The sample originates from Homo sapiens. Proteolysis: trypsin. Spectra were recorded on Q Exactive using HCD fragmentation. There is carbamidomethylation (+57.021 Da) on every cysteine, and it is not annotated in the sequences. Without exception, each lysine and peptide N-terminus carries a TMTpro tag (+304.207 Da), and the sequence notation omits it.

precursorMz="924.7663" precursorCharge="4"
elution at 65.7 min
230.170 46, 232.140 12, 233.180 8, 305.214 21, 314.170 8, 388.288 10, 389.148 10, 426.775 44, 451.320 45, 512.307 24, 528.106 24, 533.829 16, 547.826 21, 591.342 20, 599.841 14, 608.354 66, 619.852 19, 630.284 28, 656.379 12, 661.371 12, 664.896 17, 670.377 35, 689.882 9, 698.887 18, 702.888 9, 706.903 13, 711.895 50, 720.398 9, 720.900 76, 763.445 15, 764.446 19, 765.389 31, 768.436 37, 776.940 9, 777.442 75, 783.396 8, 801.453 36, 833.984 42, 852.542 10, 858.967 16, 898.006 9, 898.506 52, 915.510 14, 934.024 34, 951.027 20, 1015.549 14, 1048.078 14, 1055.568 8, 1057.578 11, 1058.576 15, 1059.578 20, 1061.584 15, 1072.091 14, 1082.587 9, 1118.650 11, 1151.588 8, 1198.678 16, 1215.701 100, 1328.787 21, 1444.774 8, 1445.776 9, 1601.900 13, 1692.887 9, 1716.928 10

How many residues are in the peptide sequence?
The peptide has 26 residues.

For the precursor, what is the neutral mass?
Using (m/z − 1.00728) × 4, the mass is 3695.036 Da.

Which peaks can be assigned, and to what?
| m/z | ion |
|---|---|
| 451.32 | y1 |
| 764.45 | y4 |
| 1118.65 | y7 |
| 1215.70 | y8 |
| 608.35 | y8++ |
| 1328.79 | y9 |
| 664.90 | y9++ |
| 1601.90 | y11 |
| 801.45 | y11++ |
| 1716.93 | y12 |
| 858.97 | y12++ |
| 915.51 | y13++ |
| 951.03 | y14++ |
| 1015.55 | y15++ |
| 1072.09 | y16++ |
| 852.54 | b2 |
| 426.78 | b2++ |
| 512.31 | b4++ |
| 547.83 | b5++ |
| 591.34 | b6++ |
| 619.85 | b7++ |
| 670.38 | b8++ |
| 720.90 | b9++ |
| 777.44 | b10++ |
| 833.98 | b11++ |
| 898.51 | b12++ |
| 934.02 | b13++ |
| 1048.08 | b15++ |
| 1082.59 | b25+++ |
| 1198.68 | y8-NH3 |
| 599.84 | y8-NH3++ |
| 656.38 | y9-NH3++ |
| 661.37 | b8-H2O++ |
| 711.90 | b9-H2O++ |
| 768.44 | b10-H2O++ |
| 314.17 | int(LEA) |
| 389.15 | int(LDC) |
| 305.21 | whole tag |

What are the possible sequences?
KDGNASGTTLLEALDCILPPTRPTDK
Chance of being right: 0.99
Also possible: none

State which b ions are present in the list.
b2, b4, b5, b6, b7, b8, b9, b10, b11, b12, b13, b15 and b25.

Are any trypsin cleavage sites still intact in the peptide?
Missed sites: 1, after K1.